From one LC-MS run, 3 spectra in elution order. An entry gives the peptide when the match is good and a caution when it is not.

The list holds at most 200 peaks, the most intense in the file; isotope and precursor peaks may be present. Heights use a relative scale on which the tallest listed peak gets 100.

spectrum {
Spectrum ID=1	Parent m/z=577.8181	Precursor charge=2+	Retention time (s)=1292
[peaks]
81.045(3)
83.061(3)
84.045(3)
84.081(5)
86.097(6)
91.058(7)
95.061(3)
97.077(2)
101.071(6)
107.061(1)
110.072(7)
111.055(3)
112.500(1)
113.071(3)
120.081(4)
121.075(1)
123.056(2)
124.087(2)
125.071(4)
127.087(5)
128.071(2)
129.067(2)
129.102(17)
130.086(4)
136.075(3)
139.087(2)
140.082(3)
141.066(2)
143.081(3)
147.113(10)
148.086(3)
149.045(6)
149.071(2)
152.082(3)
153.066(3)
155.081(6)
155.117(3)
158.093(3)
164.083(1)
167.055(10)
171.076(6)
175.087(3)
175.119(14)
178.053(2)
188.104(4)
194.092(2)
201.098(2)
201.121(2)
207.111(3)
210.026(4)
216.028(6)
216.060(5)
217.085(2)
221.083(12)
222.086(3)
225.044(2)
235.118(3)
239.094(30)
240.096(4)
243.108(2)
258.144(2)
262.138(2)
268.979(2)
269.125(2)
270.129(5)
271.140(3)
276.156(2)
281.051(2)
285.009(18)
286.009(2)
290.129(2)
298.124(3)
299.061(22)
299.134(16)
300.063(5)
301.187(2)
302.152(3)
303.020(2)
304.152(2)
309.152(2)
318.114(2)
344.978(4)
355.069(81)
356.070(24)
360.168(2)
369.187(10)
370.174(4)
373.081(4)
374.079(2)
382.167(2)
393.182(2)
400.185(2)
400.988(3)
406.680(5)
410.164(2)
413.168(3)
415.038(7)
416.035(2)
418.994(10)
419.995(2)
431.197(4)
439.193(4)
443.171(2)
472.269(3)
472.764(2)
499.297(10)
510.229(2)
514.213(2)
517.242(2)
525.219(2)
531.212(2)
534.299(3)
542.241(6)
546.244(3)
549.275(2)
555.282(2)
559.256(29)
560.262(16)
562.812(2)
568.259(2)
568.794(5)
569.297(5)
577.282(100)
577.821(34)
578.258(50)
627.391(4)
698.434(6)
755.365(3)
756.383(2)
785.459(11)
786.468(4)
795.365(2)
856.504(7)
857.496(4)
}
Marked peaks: 175.119 [y(1) +R]; 499.297 [y(4) +PNL]; 627.391 [y(5) +K]; 698.434 [y(6) +A]; 785.459 [y(7) +S]; 856.504 [y(8) +A]; 171.076 [b(2) +(+26.02)-SG]; 299.134 [b(3) +Q]; 370.174 [b(4) +A]; 158.093 [y(1)-NH3]; 153.066 [b(2)-H2O]; 439.193 [b(5)-H2O]; 510.229 [b(6)-H2O]; 143.081 [a(2)]; 271.140 [a(3)]; 569.297 [p-NH3^2]; 577.821 [p^2]; 84.045 [Q-NH3 immonium]; 84.081 [K-NH3 immonium]; 86.097 [L/I immonium]; 101.071 [Q immonium]; 786.468 [y(7) isotope]
Assignment: (+26.02)-SGQASAKPNLR (moderate, 70%)

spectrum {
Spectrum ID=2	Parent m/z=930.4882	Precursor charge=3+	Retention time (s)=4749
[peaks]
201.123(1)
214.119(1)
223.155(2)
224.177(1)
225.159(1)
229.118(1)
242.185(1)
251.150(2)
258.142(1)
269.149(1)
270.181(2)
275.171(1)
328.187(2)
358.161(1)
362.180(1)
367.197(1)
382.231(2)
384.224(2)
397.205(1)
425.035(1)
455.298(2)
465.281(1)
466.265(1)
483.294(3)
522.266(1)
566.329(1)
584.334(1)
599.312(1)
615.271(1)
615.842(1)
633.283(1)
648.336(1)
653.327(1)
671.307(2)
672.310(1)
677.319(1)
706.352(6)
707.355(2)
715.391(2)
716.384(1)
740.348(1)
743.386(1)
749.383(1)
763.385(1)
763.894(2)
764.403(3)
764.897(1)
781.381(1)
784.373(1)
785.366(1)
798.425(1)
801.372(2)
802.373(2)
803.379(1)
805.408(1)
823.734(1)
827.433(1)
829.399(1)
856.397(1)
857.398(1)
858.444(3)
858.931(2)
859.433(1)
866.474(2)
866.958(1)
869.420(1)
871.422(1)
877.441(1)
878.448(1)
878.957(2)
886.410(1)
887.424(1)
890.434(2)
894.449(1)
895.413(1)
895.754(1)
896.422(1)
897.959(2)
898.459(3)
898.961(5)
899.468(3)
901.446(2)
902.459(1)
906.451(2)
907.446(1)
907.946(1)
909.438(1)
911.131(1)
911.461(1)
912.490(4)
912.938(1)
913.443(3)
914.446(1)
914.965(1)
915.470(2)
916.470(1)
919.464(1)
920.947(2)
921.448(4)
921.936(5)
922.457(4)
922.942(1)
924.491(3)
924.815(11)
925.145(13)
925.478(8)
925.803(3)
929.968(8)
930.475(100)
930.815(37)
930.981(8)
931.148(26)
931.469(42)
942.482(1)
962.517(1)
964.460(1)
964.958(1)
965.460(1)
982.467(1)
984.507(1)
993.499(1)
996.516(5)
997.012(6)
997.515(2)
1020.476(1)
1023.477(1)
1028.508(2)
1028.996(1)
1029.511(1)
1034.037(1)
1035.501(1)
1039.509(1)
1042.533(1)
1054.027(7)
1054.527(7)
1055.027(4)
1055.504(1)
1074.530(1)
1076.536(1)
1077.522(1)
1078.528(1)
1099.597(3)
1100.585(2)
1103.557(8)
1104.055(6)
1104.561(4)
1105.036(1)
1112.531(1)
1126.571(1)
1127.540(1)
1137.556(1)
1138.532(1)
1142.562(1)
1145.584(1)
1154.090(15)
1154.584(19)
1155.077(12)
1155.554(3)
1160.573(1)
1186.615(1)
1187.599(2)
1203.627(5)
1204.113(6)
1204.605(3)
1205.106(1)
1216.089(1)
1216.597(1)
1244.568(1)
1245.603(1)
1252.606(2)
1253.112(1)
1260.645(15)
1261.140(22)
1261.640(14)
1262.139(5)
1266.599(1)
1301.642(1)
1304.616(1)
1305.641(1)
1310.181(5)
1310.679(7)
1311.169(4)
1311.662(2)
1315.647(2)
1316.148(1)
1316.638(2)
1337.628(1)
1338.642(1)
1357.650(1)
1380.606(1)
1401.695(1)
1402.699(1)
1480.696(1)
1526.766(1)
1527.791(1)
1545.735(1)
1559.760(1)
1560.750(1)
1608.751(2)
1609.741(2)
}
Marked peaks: 706.352 [y(6)]; 805.408 [y(7) +V]; 906.451 [y(8) +T]; 1035.501 [y(9) +E]; 1559.760 [y(15)]; 858.444 [y(16)^2 +R]; 914.965 [y(17)^2 +I]; 996.516 [y(18)^2 +Y]; 1054.027 [y(19)^2 +D]; 1103.557 [y(20)^2 +V]; 1154.090 [y(21)^2 +T]; 1203.627 [y(22)^2 +V]; 1260.645 [y(23)^2 +N]; 1310.181 [y(24)^2 +V]; 270.181 [b(2) +K(+42.01)V]; 384.224 [b(3) +N]; 483.294 [b(4) +V]; 584.334 [b(5) +T]; 798.425 [b(7) +VD]; 615.842 [b(10)^2 +YIR]; 942.482 [b(17)^2]; 1145.584 [y(21)-NH3^2]; 1301.642 [y(24)-NH3^2]; 367.197 [b(3)-NH3]; 465.281 [b(4)-H2O]; 466.265 [b(4)-NH3]; 566.329 [b(5)-H2O]; 984.507 [b(18)-NH3^2]; 1034.037 [b(19)-NH3^2]; 242.185 [a(2)]; 455.298 [a(4)]; 924.491 [p-H2O^3]; 924.815 [p-NH3^3]; 201.123 [int. VT]; 214.119 [int. VN]; 707.355 [y(6) isotope]; 915.470 [y(17)^2 isotope]; 925.145 [p-NH3^3 isotope]; 925.478 [p-NH3^3 2nd isotope]; 997.012 [y(18)^2 isotope]; 997.515 [y(18)^2 2nd isotope]; 1054.527 [y(19)^2 isotope]; 1055.027 [y(19)^2 2nd isotope]; 1104.055 [y(20)^2 isotope]; 1104.561 [y(20)^2 2nd isotope]; 1154.584 [y(21)^2 isotope]; 1155.077 [y(21)^2 2nd isotope]; 1261.140 [y(23)^2 isotope]; 1261.640 [y(23)^2 2nd isotope]; 1262.139 [y(23)^2 3rd isotope]; 1310.679 [y(24)^2 isotope]; 1311.169 [y(24)^2 2nd isotope]; 1311.662 [y(24)^2 3rd isotope]
Assignment: K(+42.01)VNVTVDYIRPASPATETVPAFSER (high, 85%)
PTMs: acetylation on K1
Precursor mass error: +1.2 ppm

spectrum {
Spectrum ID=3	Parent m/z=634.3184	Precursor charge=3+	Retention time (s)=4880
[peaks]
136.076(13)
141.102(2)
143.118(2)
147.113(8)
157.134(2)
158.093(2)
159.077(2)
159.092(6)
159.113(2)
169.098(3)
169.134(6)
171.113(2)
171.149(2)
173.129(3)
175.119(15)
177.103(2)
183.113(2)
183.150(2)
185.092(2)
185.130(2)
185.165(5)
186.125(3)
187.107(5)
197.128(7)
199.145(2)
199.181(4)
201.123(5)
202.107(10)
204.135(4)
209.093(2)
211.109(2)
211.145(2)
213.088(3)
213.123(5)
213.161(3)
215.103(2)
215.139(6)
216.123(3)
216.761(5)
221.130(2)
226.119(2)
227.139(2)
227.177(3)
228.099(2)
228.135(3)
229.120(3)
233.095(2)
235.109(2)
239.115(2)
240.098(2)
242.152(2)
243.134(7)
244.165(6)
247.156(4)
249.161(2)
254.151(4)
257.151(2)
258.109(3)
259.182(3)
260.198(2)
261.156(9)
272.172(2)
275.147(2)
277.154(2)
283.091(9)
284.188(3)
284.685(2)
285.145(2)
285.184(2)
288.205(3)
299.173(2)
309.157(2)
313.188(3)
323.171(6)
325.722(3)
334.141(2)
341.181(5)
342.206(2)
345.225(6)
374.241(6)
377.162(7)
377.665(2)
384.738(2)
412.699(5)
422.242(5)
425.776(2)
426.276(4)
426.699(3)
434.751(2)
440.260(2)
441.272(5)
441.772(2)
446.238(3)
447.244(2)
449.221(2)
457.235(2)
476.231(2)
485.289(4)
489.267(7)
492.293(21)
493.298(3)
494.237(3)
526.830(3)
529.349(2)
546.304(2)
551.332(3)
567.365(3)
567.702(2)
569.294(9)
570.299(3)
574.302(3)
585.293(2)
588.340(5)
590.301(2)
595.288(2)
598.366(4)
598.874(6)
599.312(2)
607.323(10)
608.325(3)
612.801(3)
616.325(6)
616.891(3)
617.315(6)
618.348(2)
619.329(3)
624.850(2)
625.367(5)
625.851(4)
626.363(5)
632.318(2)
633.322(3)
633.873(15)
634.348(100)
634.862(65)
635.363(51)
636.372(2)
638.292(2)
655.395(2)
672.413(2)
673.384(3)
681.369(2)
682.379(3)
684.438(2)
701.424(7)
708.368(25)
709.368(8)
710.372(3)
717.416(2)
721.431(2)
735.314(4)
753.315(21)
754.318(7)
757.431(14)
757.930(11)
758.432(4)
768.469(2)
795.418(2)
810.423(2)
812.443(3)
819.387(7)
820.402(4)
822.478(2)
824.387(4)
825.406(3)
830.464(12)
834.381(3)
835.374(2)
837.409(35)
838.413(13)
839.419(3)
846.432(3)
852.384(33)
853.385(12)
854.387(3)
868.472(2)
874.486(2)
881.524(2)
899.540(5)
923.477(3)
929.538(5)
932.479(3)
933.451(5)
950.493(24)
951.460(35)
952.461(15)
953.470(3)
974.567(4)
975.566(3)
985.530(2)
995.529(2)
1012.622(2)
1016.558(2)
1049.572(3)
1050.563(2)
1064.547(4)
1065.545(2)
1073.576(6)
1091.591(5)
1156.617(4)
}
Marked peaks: 175.119 [y(1) +R]; 288.205 [y(2) +L]; 345.225 [y(3) +G]; 492.293 [y(4) +F]; 607.323 [y(5) +D]; 708.368 [y(6) +T]; 837.409 [y(7) +E]; 950.493 [y(8) +I]; 1049.572 [y(9) +V]; 229.120 [b(2) +(+42.01)-VS]; 494.237 [b(4) +QH]; 638.292 [b(6) +GS]; 753.315 [b(7) +D]; 377.162 [b(7)^2]; 852.384 [b(8) +V]; 426.699 [b(8)^2]; 951.460 [b(9) +V]; 476.231 [b(9)^2]; 1064.547 [b(10) +I]; 158.093 [y(1)-NH3]; 590.301 [y(5)-NH3]; 819.387 [y(7)-H2O]; 932.479 [y(8)-H2O]; 211.109 [b(2)-H2O]; 735.314 [b(7)-H2O]; 834.381 [b(8)-H2O]; 933.451 [b(9)-H2O]; 201.123 [a(2)]; 824.387 [a(8)]; 143.118 [int. GL-CO]; 171.113 [int. GL]; 171.149 [int. VV-CO]; 185.165 [int. VI-CO]; 187.107 [int. DV-CO]; 199.145 [int. VV]; 213.161 [int. VI]; 215.103 [int. DV]; 215.139 [int. IE-CO]; 243.134 [int. IE]; 342.206 [int. VIE]; 441.272 [int. VVIE]; 377.665 [b(7)^2 isotope]; 493.298 [y(4) isotope]; 608.325 [y(5) isotope]; 709.368 [y(6) isotope]; 710.372 [y(6) 2nd isotope]; 754.318 [b(7) isotope]; 838.413 [y(7) isotope]; 839.419 [y(7) 2nd isotope]; 853.385 [b(8) isotope]; 854.387 [b(8) 2nd isotope]; 952.461 [b(9) isotope]; 953.470 [b(9) 2nd isotope]; 1065.545 [b(10) isotope]
Assignment: (+42.01)-VSQHGSDVVIETDFGLR (moderate, 65%)

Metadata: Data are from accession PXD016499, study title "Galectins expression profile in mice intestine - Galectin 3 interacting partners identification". Sample species: Mus musculus. Experimental condition: strain: C57BL/6; material: jejunum enterocytes. Enzyme: trypsin. The method of fragmentation was HCD.